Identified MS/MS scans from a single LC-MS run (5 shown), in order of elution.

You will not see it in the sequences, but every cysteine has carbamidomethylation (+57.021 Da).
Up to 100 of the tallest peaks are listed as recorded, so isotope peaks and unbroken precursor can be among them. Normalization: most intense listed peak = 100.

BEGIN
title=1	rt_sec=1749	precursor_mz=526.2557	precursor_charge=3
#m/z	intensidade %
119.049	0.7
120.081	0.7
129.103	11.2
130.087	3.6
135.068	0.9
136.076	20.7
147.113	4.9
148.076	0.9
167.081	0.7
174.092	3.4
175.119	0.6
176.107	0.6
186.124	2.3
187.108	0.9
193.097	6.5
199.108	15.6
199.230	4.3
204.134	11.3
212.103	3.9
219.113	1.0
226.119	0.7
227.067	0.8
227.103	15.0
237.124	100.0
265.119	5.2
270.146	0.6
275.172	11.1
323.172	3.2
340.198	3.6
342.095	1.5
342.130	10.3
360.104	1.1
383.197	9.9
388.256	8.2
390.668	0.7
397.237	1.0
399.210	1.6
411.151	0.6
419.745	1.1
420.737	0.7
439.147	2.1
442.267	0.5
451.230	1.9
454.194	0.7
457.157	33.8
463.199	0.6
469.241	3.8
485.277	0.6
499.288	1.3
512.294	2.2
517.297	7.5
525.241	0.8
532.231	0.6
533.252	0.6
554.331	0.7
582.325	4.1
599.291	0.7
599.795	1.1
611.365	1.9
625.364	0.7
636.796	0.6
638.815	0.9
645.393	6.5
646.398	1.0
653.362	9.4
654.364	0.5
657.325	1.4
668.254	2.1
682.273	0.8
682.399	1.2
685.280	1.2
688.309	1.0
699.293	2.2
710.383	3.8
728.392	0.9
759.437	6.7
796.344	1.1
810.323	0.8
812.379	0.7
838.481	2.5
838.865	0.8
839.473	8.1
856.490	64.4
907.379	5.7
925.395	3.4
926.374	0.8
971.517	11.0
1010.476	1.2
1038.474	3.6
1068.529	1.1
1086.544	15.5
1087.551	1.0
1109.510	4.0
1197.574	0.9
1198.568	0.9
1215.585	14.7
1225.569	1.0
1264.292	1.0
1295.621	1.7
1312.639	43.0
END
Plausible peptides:
* TYPEDDPNKELAGK [99%]
Monoisotopic mass: 1575.7417 Da | Share of listed intensity explained: 82% | Order taken from the database: T1-Y2
Assignments:
ion	m/z
y1	147.113
y2	204.134
y3	275.172
y4	388.256
y5	517.297
y6	645.393
y7	759.437
y8	856.490
y9	971.517
y10	1086.544
y11	1215.585
y12	1312.639
b2	265.119
y1-H2O	129.103
y1-NH3	130.087
y2-H2O	186.124
y2-NH3	187.108
y5-H2O	499.288
y8-H2O	838.481
y8-H2O^2	419.745
y10-H2O	1068.529
y11-H2O	1197.574
y11-H2O^2	599.291
y12-NH3	1295.621
a2	237.124
internal PE-CO	199.108
internal PN	212.103
internal PE	227.103
internal PNK	340.198
internal EDD-H2O	342.095
internal PED	342.130
internal EDD	360.104
internal KELA	442.267
internal PEDD	457.157
internal PNKE	469.241
internal PNKEL	582.325
internal PNKELA	653.362
internal PEDDPN	668.254
imm(Y)	136.076
y6 isotope	646.398
internal PNKELA isotope	654.364
y10 isotope	1087.551
y11-H2O isotope	1198.568

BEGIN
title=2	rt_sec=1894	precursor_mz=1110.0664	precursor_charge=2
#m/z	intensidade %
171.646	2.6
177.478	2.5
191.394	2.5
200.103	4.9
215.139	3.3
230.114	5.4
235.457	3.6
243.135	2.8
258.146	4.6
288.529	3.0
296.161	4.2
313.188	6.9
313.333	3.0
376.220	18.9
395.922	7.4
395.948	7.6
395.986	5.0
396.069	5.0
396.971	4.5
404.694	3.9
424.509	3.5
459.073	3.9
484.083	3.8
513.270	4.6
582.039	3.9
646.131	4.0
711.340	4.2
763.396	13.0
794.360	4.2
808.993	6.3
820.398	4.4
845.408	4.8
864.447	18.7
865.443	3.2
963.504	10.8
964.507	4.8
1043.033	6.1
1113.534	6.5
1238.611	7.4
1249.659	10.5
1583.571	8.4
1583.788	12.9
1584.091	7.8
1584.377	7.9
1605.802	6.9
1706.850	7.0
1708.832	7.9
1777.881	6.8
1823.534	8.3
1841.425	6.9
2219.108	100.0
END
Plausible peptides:
* ELAQATGDGKDAVVTSNSVTQK [90%]
Monoisotopic mass: 2218.1077 Da | Share of listed intensity explained: 58% | Order taken from the database: E1-L2, A3-Q4, G7-V13, S16-V19, T20-K22
Assignments:
ion	m/z
y3	376.220
y7	763.396
y8	864.447
y9	963.504
y16	1605.802
y17	1706.850
y18	1777.881
b2	243.135
b5	513.270
y2-NH3	258.146
y17-NH3^2	845.408
b3-H2O	296.161
b13-H2O	1238.611
b17-H2O^2	820.398
a2	215.139
precursor	2219.108
internal ATG	230.114
internal LAQ	313.188
y8 isotope	865.443
y9 isotope	964.507

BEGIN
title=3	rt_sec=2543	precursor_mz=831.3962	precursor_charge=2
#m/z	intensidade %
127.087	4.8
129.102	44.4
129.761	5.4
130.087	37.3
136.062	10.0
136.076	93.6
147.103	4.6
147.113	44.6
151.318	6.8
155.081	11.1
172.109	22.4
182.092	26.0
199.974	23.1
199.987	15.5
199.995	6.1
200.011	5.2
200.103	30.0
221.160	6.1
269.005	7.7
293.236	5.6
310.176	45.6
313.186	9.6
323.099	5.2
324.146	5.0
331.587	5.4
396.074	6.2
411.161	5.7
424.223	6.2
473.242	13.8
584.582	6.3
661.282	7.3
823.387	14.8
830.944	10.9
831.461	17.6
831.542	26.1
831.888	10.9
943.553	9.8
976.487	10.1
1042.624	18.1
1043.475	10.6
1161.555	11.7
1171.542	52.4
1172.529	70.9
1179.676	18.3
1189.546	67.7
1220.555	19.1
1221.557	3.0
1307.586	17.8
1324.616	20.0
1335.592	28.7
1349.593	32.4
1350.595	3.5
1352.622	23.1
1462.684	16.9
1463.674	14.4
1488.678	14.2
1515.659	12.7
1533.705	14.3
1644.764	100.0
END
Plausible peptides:
* QAIEEDRFAEYYK [99%]
Monoisotopic mass: 1660.7733 Da | Share of listed intensity explained: 64% | Order taken from the database: E5-D6, R7-E10
Assignments:
ion	m/z
y1	147.113
y2	310.176
y3	473.242
y7	976.487
y9	1220.555
y10	1349.593
y11	1462.684
y12	1533.705
b2	200.103
b3	313.186
b10	1189.546
b11	1352.622
b12	1515.659
y1-H2O	129.102
y1-NH3	130.087
b2-H2O	182.092
b4-H2O	424.223
b9-NH3	1043.475
b10-H2O	1171.542
b10-NH3	1172.529
b11-NH3	1335.592
a2	172.109
a10	1161.555
a11	1324.616
imm(Y)	136.076
y9 isotope	1221.557
y10 isotope	1350.595

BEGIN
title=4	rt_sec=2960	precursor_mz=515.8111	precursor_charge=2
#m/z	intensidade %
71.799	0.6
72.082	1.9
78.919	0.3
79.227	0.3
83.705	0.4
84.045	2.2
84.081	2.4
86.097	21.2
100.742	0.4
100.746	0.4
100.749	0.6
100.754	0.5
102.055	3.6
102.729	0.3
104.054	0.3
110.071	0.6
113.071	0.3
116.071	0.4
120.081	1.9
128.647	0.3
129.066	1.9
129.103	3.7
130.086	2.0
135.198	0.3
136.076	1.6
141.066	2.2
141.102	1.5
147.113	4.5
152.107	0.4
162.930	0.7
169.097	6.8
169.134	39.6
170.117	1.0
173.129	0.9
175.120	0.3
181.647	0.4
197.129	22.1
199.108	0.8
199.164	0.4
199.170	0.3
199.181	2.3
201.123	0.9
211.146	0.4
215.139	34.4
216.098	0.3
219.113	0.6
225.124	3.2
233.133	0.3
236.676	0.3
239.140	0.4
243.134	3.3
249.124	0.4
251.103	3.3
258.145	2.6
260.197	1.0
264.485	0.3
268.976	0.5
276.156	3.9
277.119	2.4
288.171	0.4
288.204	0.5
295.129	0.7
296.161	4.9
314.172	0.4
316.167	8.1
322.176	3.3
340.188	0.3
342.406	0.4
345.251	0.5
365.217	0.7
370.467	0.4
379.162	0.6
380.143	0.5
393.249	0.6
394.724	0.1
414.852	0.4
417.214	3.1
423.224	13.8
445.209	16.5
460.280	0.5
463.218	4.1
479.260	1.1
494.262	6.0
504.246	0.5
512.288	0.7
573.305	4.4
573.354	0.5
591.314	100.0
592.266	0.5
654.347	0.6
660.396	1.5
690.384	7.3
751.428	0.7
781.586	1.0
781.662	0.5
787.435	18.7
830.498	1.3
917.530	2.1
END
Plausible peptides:
* ISGLSIDVVK [90%]
Monoisotopic mass: 1029.6070 Da | Share of listed intensity explained: 12% | Order taken from the database: S5-I6
Assignments:
ion	m/z
y1	147.113
y3	345.251
y4	460.280
y6	660.396
y8	830.498
y9	917.530
b2	201.123
b3	258.145
y1-H2O	129.103
y1-NH3	130.086
a2	173.129
imm(V)	72.082
imm(K-NH3)	84.081
imm(L/I)	86.097
Likely also present: ELPVPAFEK, 2+, precursor 515.29. Ions: b2 243.134, y2 276.156, b3 340.188, y3 423.224, y4 494.262, y5 591.314, y6 690.384, y7 787.435

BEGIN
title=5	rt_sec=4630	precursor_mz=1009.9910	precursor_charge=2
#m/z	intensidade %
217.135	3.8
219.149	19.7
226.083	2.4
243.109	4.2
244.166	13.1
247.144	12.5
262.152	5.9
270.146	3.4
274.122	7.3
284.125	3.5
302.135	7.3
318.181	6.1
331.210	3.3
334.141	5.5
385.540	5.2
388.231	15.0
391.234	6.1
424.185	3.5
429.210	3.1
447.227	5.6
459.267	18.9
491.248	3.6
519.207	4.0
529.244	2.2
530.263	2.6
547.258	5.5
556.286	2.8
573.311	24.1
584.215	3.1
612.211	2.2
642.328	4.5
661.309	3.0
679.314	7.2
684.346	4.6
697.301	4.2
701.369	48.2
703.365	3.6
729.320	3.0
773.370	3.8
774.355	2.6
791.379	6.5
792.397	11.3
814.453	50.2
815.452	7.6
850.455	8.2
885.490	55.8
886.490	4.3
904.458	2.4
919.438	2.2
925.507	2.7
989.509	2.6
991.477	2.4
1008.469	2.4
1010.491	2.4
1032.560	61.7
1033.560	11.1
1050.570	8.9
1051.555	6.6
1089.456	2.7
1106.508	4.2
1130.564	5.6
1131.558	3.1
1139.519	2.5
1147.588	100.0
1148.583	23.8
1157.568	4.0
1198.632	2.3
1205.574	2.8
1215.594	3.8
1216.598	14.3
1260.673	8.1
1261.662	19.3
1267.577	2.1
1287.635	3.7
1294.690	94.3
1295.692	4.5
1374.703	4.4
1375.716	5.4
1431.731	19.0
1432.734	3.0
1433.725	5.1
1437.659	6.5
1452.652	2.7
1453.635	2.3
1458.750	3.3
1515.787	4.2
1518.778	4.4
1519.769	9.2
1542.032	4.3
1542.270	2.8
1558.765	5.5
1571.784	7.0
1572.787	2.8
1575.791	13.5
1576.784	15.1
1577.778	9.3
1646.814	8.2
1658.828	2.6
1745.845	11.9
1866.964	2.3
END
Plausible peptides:
* ICSSGGYPFSLTNMLFPK [90%]
Monoisotopic mass: 2017.9642 Da | Share of listed intensity explained: 24% | Order taken from the database: I1-C2, G5-Y7, P8-F9, S10-L11, T12-L15, P17-K18
Assignments:
ion	m/z
y2	244.166
y3	391.234
y7	850.455
y9	1050.570
y11	1294.690
y14	1571.784
y15	1658.828
y16	1745.845
b2	274.122
y9-H2O	1032.560
y9-H2O isotope	1033.560
y11 isotope	1295.692
y14 isotope	1572.787

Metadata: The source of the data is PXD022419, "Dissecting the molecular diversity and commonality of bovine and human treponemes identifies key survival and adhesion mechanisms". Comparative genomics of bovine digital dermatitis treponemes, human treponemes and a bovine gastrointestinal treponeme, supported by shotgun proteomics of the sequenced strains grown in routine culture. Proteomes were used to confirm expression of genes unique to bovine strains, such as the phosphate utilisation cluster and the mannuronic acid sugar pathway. Sample conditions: organism: Treponema phagedenis; material: cell pellet. The digest was prepared with trypsin. Source instrument: Q Exactive.